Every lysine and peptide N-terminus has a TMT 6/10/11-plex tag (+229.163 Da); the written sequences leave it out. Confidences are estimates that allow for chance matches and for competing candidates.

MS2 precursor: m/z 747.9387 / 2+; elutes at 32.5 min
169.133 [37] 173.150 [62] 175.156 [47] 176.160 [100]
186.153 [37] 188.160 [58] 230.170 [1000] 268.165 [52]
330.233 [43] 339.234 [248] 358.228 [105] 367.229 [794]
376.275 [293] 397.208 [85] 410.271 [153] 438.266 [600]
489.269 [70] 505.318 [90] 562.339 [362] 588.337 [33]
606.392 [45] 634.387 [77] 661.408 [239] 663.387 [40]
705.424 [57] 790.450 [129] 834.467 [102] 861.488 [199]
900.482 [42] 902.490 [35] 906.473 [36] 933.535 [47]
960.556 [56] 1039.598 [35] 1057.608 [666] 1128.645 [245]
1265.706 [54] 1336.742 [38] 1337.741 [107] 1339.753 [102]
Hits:
1. HAPVAEVGEK (0.99)
Molecular formula: C61[13C]8H113N15[15N]2O19
Theoretical neutral mass: 1493.8608 Da
Mass error: +1.4 ppm
Share of listed intensity explained: 84%
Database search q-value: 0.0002
Observed mass: 1493.863 Da
Order not shown by the fragments: none
Matched peaks:
mz,ion
230.170,whole tag
268.165,int. APV
339.234,a1
367.229,b1
376.275,y1
397.208,int. PVAE
410.271,a2
438.266,b2
505.318,y2
562.339,y3
606.392,a4
634.387,b4
661.408,y4
705.424,b5
790.450,y5
834.467,b6
861.488,y6
933.535,b7
960.556,y7
1039.598,y8-H2O
1057.608,y8
1128.645,y9

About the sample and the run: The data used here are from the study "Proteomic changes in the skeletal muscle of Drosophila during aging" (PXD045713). Species of origin: Drosophila melanogaster. The sample: run type: fraction series; strain: w1118; material: thorax (skeletal muscle), male; mixed conditions: age 1 week and 8 weeks; fraction: 9. The digestion used trypsin. For these measurements the instrument was Orbitrap Fusion and fragmentation was done by HCD.